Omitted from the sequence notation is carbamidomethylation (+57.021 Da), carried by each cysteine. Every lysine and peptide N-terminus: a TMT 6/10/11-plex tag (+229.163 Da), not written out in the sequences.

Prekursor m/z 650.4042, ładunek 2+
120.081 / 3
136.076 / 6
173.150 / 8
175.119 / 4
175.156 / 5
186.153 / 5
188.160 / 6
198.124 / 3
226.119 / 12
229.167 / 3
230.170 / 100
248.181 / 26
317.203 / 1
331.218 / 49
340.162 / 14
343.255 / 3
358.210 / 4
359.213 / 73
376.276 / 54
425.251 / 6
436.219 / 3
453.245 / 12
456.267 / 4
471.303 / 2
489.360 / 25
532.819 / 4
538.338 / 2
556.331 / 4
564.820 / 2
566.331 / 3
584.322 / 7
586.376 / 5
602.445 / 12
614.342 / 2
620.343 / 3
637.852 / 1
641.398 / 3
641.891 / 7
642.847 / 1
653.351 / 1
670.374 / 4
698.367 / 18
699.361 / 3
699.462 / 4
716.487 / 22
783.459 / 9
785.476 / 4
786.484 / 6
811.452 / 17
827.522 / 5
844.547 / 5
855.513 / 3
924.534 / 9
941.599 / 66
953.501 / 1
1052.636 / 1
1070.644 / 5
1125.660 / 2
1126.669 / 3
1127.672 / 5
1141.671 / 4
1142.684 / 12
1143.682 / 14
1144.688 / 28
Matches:
1) EPQNLIK (prob. 0.99)
PTMs: only the fixed ones | Chemical formula: C53[13C]8H104N12[15N]2O16 | Monoisotopic mass: 1298.7964 Da | Precursor mass error: -1.9 ppm | Matched intensity: 74% | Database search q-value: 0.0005 | Peptide ends: one end was not made by the enzyme
What each peak is: 198.12 PQ-CO internal | 226.12 PQ internal | 230.17 tag ion | 331.22 a1+ | 340.16 PQN internal | 359.21 b1+ | 376.28 y1+ | 453.25 PQNL internal | 456.27 b2+ | 471.30 y6++ | 489.36 y2+ | 556.33 a3+ | 566.33 PQNLI internal | 584.32 b3+ | 602.45 y3+ | 641.40 precursor-H2O++ | 641.89 precursor-NH3++ | 670.37 a4+ | 698.37 b4+ | 699.46 y4-NH3+ | 716.49 y4+ | 783.46 a5+ | 811.45 b5+ | 827.52 y5-NH3+ | 844.55 y5+ | 924.53 b6+ | 941.60 y6+

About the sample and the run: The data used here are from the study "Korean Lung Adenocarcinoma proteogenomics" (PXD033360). The biological source of the sample is Homo sapiens. Sample details: material: lung tissue; clinical group: never-smoker lung adenocarcinoma without EGFR or ALK alteration; extract: tryptic peptides, high-pH reversed-phase fraction, global proteome; fraction: 20. The peptides come from proteins digested with trypsin. The instrument was Q Exactive, and the fragmentation method was HCD.